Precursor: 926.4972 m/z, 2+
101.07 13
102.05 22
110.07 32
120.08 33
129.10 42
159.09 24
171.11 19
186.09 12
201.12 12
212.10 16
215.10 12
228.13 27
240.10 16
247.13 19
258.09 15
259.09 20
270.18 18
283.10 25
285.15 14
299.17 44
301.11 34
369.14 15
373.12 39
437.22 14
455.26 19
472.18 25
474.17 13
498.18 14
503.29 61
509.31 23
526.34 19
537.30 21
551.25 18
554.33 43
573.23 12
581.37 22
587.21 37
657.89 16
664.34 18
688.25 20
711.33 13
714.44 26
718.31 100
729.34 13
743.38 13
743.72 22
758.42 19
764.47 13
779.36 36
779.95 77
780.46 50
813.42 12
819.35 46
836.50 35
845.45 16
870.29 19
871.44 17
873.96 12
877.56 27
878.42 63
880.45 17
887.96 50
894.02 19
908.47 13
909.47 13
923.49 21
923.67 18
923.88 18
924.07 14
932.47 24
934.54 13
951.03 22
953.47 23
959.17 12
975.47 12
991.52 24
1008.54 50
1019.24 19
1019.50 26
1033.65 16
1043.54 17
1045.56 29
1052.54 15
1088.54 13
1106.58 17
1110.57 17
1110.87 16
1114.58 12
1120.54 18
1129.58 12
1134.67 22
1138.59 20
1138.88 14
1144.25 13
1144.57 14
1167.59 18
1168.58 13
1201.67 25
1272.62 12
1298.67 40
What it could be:
#1 GLVGQVPLLGVTPC(cam)DVDL | 99%
Modified residues: carbamidomethylation on C14 | Chemical formula: C82H138N20O26S | Calculated mass: 1850.9812 Da | Intensity explained: 19% | Order taken from the database: G1-L2, G4-Q5, P7-L8, G10-V11, P13-V16, D17-L18
Ions assigned:
- Imm-Q, 101.07
- b2, 171.11
- y2, 247.13
- b3, 270.18
- b5, 455.26
- a6, 526.34
- b6-17, 537.30
- b6, 554.33
- y6, 718.31
- b8, 764.47
- y7, 819.35
- b9, 877.56
- b11, 1033.65
- y10, 1088.54
- b12, 1134.67
- y12, 1298.67

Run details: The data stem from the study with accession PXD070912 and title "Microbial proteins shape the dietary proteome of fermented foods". The sample: material: tempeh; extract: SDS lysate, S-Trap tryptic peptides. Protein digestion was performed with trypsin. Fragmentation by HCD; spectra measured on Orbitrap Exploris 480.